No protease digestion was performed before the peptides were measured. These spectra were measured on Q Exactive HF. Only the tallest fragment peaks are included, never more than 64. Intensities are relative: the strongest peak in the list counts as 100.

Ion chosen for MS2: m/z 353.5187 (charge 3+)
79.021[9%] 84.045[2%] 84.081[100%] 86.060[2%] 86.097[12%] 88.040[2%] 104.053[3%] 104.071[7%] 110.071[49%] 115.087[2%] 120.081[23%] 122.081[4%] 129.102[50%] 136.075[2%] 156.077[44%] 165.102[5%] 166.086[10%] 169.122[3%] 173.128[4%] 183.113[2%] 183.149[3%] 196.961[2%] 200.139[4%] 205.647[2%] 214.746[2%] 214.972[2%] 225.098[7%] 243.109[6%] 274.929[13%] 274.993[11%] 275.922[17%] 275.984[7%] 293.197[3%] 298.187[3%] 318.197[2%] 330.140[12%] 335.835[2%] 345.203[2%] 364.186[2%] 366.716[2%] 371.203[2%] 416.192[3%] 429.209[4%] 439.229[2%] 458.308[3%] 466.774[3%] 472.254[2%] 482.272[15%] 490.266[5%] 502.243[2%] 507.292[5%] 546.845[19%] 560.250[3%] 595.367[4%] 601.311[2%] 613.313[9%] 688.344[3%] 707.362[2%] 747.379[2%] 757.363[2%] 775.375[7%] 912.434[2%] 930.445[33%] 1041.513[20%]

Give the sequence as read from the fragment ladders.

Precursor (3+) at m/z 353.5187: neutral mass 1057.534 Da.

With water plus a proton (19.018) as the starting point, the y ladder from the C-terminus reads:
y1 156.077: +137.059 = H
y2 243.109: +87.032 = S
y3 330.140: +87.031 = S
y4 429.209: +99.069 = V
y5 560.250: +131.041 = M
y? 930.445: +370.195 = an unread stretch
The whole peptide (MH+) lies 128.10 above the last y ion, matching K

These singly charged ions give only part of the sequence: K(370.195 Da)MVSSH.

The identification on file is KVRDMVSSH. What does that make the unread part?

VRD accounts for the 370.195 gap (calc. 370.196).
Calculated mass 1057.534 Da; observed 1057.534 Da.

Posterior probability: 99%
Peaks accounted for:
y1	156.077
y2	243.109
y3	330.140
y4	429.209
y5	560.250
y7++	416.192
y8	930.445
y2-H2O	225.098
y8-H2O	912.434
b4-NH3	482.272
b5-NH3	613.313
int. VRD	371.203
int. VRDM	502.243
immonium K-NH3	84.081
immonium D	88.040
immonium M	104.053
immonium H	110.071